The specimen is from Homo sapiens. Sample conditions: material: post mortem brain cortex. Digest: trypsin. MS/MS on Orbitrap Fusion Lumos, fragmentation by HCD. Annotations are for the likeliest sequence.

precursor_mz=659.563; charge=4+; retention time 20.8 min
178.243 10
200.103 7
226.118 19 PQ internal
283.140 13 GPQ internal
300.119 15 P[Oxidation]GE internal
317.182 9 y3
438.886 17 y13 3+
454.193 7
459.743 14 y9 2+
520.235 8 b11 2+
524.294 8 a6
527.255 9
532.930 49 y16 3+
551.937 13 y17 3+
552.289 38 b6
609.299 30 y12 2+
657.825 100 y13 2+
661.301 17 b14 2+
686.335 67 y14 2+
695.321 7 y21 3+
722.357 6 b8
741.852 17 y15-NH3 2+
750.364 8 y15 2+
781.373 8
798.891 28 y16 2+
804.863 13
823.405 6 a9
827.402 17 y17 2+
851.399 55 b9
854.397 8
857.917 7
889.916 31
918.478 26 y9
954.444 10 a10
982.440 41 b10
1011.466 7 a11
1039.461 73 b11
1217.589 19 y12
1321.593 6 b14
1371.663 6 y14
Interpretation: RGPP[Oxidation]GAP[Oxidation]GEMGPQGPP[Oxidation]GEP[Oxidation]GFRGAP[Oxidation]GK
Posterior probability: 35%
Other contenders: something unlisted, 65%